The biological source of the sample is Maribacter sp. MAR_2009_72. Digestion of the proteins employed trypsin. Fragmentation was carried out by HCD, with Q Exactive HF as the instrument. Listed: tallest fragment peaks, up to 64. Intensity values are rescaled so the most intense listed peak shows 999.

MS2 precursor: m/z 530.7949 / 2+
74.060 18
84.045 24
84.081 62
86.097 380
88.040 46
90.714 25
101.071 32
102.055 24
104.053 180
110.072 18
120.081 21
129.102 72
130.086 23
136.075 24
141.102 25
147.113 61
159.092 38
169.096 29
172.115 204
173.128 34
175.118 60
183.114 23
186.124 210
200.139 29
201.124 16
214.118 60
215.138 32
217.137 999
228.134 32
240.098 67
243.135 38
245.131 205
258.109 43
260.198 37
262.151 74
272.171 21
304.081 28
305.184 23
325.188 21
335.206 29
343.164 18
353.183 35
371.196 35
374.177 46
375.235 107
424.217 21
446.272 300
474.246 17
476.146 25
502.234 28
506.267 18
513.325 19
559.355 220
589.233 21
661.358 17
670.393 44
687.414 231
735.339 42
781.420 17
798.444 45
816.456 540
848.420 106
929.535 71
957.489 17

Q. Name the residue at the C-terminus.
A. Arginine, R.

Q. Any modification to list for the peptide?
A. No, none to report.

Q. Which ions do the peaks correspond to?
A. y1 at 175.12 | y2 at 262.15 | y3 at 375.24 | y4 at 446.27 | y5 at 559.36 | y6 at 687.41 | y7 at 816.46 | y8 at 929.54 | b2 at 245.13 | b3 at 374.18 | b4 at 502.23 | y6-NH3 at 670.39 | y6-H2O²⁺ at 335.21 | y7-H2O at 798.44 | b7-H2O at 781.42 | a2 at 217.14 | LS-CO internal at 173.13 | LS-H2O internal at 183.11 | LS internal at 201.12 | IE-CO internal at 215.14 | EQ-H2O internal at 240.10 | IE internal at 243.14 | EQ internal at 258.11 | imm(E-H2O) at 84.05 | imm(L/I) at 86.10 | imm(Q) at 101.07 | imm(E) at 102.06 | imm(M) at 104.05

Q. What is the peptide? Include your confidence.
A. {"MIEQIALSR": 0.99}

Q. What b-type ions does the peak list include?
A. b2, b3 and b4.

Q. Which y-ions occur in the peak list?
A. y1, y2, y3, y4, y5, y6, y7 and y8.